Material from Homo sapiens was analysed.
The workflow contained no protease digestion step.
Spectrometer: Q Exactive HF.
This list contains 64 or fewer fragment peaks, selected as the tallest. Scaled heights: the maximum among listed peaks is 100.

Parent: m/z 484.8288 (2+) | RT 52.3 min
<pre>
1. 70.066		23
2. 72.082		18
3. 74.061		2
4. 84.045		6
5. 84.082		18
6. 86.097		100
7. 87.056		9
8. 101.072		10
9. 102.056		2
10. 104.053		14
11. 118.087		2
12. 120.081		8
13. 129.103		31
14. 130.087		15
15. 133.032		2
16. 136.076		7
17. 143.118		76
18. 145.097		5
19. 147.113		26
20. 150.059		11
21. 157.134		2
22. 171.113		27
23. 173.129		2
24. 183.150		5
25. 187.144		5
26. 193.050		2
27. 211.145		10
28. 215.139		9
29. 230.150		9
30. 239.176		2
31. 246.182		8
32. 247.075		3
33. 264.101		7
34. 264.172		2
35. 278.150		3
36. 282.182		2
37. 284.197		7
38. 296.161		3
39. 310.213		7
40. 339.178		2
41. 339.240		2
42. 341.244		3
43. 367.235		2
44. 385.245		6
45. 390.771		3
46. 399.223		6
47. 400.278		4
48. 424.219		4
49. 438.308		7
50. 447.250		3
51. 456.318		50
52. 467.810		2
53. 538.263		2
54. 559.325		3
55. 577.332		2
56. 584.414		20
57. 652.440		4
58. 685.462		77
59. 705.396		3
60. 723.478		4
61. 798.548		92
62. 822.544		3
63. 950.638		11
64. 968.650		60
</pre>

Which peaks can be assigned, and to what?
70.066 immonium P, 72.082 immonium V, 74.061 immonium T, 84.082 immonium K-NH3, 86.097 immonium L/I, 129.103 y1-H2O, 130.087 y1-NH3, 143.118 a2, 147.113 y1, 171.113 b2, 183.150 internal PI-CO, 187.144 internal LT-CO, 211.145 internal PI, 215.139 internal LT, 230.150 internal TK, 246.182 y2, 284.197 b3, 310.213 internal PIV, 339.240 internal KPI, 367.235 b4-H2O, 385.245 b4, 390.771 y7-H2O^2, 438.308 y4-H2O, 456.318 y4, 584.414 y5, 685.462 y6, 723.478 b7, 798.548 y7, 822.544 b8, 968.650 precursor

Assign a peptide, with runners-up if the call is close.
GLLTKPIVK
Certainty: very strong
Not ruled out: none

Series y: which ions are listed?
y1, y2, y4, y5, y6 and y7.

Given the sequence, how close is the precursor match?
Compared with the calculated m/z (484.8288), the error amounts to 0.0 ppm.

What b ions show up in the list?
b2, b3, b4, b7 and b8.